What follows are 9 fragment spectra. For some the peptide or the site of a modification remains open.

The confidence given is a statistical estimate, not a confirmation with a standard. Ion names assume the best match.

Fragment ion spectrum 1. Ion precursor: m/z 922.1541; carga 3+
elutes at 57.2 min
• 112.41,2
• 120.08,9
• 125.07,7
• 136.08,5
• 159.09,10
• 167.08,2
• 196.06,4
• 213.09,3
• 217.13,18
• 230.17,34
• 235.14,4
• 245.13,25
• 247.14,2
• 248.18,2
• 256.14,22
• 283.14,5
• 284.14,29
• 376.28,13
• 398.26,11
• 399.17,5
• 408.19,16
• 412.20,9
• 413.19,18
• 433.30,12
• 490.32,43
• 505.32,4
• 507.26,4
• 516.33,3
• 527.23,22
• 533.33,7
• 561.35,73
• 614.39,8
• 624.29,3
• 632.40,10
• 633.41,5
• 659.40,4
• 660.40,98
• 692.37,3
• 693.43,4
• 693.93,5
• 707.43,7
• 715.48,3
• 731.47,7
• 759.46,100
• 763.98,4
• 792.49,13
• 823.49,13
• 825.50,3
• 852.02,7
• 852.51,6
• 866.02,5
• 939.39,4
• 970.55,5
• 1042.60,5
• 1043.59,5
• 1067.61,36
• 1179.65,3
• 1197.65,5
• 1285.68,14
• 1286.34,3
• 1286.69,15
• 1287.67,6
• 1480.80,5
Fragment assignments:
  376.28 y1+
  433.30 y2+
  490.32 y3+
  561.35 y4+
  823.49 y6+
  970.55 y7+
  1067.61 y8+
  398.26 b2+
  660.40 b4+
  759.46 b5+
  1042.60 b7+
  1285.68 b9+
  533.33 a3+
  632.40 a4+
  213.09 DP internal
  217.13 PF-CO internal
  245.13 PF internal
  256.14 PW-CO internal
  284.14 PW internal
  399.17 DPW internal
  408.19 PFY internal
  412.20 PWQ internal
  413.19 PWE internal
  507.26 PFYV internal
  527.23 PWQD internal
  120.08 immonium F
  136.08 immonium Y
  159.09 immonium W
  230.17 whole tag
  1286.69 b9+ 13C
Top hit: [TMT6plex]-PAYVVPWQDPWEPFYVAGGK[TMT6plex] (prob. 99%)
Monoisotopic mass: 2763.4467 Da
Intensity explained: 82%
Backbone bonds with an ion: 12 of 19
Precursor neutral mass: 2763.440 Da

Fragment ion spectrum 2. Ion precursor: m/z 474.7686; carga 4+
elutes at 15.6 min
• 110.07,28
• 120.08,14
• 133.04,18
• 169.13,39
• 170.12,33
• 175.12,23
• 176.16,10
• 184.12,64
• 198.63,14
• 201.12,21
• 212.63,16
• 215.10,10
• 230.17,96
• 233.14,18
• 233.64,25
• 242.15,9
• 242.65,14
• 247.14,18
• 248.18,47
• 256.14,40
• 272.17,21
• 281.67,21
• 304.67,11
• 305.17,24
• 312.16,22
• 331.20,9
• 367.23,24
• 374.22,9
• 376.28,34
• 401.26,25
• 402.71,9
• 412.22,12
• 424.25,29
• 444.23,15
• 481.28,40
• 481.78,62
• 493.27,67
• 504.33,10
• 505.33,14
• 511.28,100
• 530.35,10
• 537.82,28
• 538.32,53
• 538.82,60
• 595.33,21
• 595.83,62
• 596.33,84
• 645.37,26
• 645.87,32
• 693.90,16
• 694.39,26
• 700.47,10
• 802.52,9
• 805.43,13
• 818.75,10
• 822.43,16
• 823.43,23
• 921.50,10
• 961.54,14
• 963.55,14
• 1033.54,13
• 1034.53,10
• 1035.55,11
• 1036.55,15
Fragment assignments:
  175.12 y1+
  272.17 y2+
  700.47 y4+
  401.26 y5++
  961.54 y6+
  481.28 y6++
  537.82 y7++
  595.33 y8++
  367.23 b1+
  184.12 b1++
  424.25 b2+
  212.63 b2++
  511.28 b3+
  256.14 b3++
  304.67 b4++
  822.43 b6+
  493.27 b3-H2O+
  247.14 b3-H2O++
  312.16 PVD internal
  530.35 TAK[TMT6plex] internal
  110.07 immonium H
  133.04 immonium C(cam)
  230.17 whole tag
Top hit: [TMT6plex]-HGSPVDIC[Carbamidomethyl]TAK[TMT6plex]PR (prob. 99%)
Monoisotopic mass: 1895.0453 Da
Intensity explained: 44%
Backbone bonds with an ion: 11 of 12
Precursor neutral mass: 1895.045 Da
Termini: one end was not made by the enzyme

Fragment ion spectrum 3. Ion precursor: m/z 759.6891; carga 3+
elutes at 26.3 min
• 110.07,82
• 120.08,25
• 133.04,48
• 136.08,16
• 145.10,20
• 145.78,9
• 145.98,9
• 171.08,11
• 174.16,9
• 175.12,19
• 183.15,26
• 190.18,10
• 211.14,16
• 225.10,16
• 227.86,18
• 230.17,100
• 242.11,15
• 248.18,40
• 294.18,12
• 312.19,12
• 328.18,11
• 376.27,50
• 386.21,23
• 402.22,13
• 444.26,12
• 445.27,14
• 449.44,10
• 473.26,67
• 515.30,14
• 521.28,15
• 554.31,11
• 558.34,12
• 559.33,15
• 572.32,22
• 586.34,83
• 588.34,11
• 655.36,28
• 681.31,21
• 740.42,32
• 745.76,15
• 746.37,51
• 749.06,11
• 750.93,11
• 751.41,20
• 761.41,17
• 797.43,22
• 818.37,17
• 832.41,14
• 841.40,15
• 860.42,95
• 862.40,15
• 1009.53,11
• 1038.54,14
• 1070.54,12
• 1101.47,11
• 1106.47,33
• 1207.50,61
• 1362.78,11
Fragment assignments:
  175.12 y1+
  521.28 y5+
  681.31 y6+
  818.37 y7+
  1106.47 y10+
  1207.50 y11+
  402.22 b2+
  473.26 b3+
  586.34 b4+
  746.37 b5+
  860.42 b6+
  1070.54 b8+
  445.27 a3+
  558.34 a4+
  832.41 a6+
  183.15 PI-CO internal
  211.14 PI internal
  312.19 PIT internal
  110.07 immonium H
  120.08 immonium F
  133.04 immonium C(cam)
  230.17 whole tag
Top hit: [TMT6plex]-N[Deamidated]GALC[Carbamidomethyl]NPITGAC[Carbamidomethyl]HC[Carbamidomethyl]AAGFR (prob. 95%)
Monoisotopic mass: 2276.0452 Da
Intensity explained: 58%
Backbone bonds with an ion: 11 of 18
Precursor neutral mass: 2276.045 Da

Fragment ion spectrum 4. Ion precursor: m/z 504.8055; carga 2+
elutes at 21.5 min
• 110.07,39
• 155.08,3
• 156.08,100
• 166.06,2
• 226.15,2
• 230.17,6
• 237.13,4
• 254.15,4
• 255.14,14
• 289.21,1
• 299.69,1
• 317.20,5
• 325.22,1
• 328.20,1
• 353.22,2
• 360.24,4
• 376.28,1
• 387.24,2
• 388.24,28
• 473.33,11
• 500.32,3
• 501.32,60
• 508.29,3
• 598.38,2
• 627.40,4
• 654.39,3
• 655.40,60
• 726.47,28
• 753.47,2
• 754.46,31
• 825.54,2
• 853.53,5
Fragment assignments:
  156.08 y1+
  255.14 y2+
  508.29 y5+
  317.20 b1+
  388.24 b2+
  501.32 b3+
  598.38 b4+
  655.40 b5+
  754.46 b6+
  853.53 b7+
  237.13 y2-H2O+
  289.21 a1+
  360.24 a2+
  473.33 a3+
  627.40 a5+
  726.47 a6+
  825.54 a7+
  155.08 PG internal
  254.15 PGV internal
  353.22 PGVV internal
  110.07 immonium H
  230.17 whole tag
Top hit: [TMT6plex]-SALPGVVH (prob. 99%)
Monoisotopic mass: 1007.5967 Da
Intensity explained: 96%
Backbone bonds with an ion: 7 of 7
Precursor neutral mass: 1007.596 Da
Termini: one end was not made by the enzyme

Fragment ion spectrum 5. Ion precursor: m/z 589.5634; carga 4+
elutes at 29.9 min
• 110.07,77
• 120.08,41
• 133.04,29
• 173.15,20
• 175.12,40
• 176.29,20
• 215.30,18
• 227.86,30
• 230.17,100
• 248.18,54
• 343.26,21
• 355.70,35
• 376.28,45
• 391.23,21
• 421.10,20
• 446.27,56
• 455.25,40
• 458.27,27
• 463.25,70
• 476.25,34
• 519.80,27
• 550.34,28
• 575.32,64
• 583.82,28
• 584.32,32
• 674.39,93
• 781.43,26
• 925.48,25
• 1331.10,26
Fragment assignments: -
Top hit: unidentified
Precursor neutral mass: 2354.224 Da

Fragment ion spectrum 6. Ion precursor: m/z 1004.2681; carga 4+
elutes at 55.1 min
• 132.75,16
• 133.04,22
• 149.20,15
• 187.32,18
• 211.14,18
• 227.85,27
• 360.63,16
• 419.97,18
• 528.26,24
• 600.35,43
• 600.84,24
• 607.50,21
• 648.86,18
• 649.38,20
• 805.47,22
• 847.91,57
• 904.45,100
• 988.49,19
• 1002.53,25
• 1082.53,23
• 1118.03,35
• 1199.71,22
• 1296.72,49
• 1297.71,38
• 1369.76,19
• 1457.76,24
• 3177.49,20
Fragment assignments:
  600.35 y11++
  1296.72 y12+
  648.86 y12++
  847.91 b10++
  904.45 b11++
  1002.53 b13++
  1082.53 b14++
  1118.03 b15++
  211.14 LP internal
  133.04 immonium C(cam)
Top hit: [TMT6plex]-C[Carbamidomethyl]TEEGK[TMT6plex]W[Dioxidation]SPELPVC[Carbamidomethyl]APIIC[Carbamidomethyl]PPPSIPTFATLR (prob. 35%); none of these (prob. 65%)
Precursor neutral mass: 4013.043 Da

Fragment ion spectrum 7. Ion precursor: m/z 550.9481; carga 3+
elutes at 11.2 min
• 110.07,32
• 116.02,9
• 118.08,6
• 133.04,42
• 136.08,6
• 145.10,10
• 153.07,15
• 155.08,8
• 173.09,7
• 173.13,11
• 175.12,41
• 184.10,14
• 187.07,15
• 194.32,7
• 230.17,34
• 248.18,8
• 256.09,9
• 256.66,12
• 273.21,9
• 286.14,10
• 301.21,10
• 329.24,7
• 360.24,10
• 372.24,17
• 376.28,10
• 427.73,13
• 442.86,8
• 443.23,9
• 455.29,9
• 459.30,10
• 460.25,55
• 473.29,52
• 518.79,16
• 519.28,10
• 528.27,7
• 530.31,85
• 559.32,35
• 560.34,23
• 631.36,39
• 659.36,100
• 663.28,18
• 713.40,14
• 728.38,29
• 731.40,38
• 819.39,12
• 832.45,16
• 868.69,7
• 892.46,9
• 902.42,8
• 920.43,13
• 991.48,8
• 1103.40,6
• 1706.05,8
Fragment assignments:
  175.12 y1+
  460.25 y3+
  559.32 y4+
  731.40 y6+
  832.45 y7+
  301.21 b1+
  372.24 b2+
  473.29 b3+
  530.31 b4+
  659.36 b5+
  819.39 b6+
  920.43 b7+
  991.48 b8+
  443.23 y3-NH3+
  713.40 y6-H2O+
  455.29 b3-H2O+
  902.42 b7-H2O+
  273.21 a1+
  631.36 a5+
  145.10 AT-CO internal
  155.08 AT-H2O internal
  173.09 AT internal
  187.07 GE internal
  286.14 GK[Succinyl] internal
  133.04 immonium C(cam)
  230.17 whole tag
Top hit: [TMT6plex]-AATGEC[Carbamidomethyl]TATVGK[Succinyl]R (prob. 90%)
Monoisotopic mass: 1649.8246 Da
Intensity explained: 68%
Backbone bonds with an ion: 11 of 12
Precursor neutral mass: 1649.822 Da

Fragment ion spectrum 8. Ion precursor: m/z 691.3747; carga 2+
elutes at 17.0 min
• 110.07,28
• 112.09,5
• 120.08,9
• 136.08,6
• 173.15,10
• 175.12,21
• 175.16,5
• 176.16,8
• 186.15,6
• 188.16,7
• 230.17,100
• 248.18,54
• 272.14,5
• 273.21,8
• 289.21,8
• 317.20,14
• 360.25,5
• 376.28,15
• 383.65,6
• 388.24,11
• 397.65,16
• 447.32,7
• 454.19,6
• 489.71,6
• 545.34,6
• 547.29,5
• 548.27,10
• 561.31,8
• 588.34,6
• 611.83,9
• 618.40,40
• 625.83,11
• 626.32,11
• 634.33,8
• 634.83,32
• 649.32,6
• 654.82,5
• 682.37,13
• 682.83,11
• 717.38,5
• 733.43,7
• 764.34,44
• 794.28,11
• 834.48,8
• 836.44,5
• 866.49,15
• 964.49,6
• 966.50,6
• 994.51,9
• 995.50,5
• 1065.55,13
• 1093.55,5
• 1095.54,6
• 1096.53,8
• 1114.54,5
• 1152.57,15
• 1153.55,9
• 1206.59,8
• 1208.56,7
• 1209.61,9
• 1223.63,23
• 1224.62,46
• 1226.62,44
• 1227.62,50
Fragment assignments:
  618.40 y3+
  733.43 y4+
  834.48 y5+
  994.51 y6+
  1065.55 y7+
  317.20 b1+
  388.24 b2+
  548.27 b3+
  649.32 b4+
  764.34 b5+
  561.31 b6++
  625.83 b7++
  289.21 a1+
  360.25 a2+
  682.37 precursor-H2O++
  230.17 whole tag
  626.32 b7++ 13C
Top hit: [TMT6plex]-SAC[Carbamidomethyl]TDK[TMT6plex]EL (prob. 99%)
Monoisotopic mass: 1380.7325 Da
Intensity explained: 35%
Backbone bonds with an ion: 7 of 7
Precursor neutral mass: 1380.735 Da
Termini: one end was not made by the enzyme

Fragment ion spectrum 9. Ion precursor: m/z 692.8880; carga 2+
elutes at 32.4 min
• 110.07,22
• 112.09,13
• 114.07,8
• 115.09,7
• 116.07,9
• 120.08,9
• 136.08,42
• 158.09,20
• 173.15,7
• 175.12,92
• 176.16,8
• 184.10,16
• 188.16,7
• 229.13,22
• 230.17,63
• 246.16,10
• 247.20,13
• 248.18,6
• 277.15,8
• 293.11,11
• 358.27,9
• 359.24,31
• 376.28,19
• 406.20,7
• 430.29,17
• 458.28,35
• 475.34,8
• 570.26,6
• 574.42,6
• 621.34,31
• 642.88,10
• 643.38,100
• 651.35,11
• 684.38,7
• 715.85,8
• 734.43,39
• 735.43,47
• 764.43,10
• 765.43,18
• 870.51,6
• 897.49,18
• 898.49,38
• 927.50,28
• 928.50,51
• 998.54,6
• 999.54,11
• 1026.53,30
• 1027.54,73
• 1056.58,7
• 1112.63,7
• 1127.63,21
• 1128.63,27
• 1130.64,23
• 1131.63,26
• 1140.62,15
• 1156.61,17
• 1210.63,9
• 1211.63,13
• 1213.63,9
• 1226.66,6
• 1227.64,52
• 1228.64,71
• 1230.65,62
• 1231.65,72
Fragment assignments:
  175.12 y1+
  246.16 y2+
  359.24 y3+
  651.35 y5+
  764.43 y6+
  458.28 b1+
  621.34 b2+
  734.43 b3+
  897.49 b4+
  1026.53 b5+
  158.09 y1-NH3+
  229.13 y2-NH3+
  430.29 a1+
  998.54 a5+
  406.20 LYE internal
  112.09 immonium R-NH3
  136.08 immonium Y
  230.17 whole tag
Top hit: [TMT6plex]-K[Succinyl]YLYEIAR (prob. 90%)
Monoisotopic mass: 1383.7601 Da
Intensity explained: 33%
Backbone bonds with an ion: 7 of 7
Precursor neutral mass: 1383.761 Da

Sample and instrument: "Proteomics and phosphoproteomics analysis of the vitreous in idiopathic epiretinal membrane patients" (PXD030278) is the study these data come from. The sample was prepared from Homo sapiens. Sample details: material: vitreous humor. The protease used was trypsin. Spectra from Orbitrap Exploris 480, fragmentation method HCD.